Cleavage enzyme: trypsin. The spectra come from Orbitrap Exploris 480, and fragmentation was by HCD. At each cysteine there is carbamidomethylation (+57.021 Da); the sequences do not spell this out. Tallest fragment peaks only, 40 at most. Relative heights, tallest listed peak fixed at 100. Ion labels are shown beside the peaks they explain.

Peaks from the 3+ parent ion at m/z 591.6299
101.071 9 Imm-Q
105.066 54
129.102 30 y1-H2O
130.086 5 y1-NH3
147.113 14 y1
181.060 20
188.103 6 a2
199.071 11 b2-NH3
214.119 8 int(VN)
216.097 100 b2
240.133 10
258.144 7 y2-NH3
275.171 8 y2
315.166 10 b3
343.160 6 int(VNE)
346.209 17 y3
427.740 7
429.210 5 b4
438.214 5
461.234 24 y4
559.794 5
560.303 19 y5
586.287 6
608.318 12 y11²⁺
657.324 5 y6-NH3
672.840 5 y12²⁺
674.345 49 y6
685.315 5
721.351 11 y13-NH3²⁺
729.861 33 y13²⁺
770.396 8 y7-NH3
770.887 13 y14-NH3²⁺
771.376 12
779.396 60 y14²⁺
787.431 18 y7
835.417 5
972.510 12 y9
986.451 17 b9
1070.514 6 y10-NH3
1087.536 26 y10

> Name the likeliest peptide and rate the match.
SQVNEKN(deam)GQINVDAQK (98%)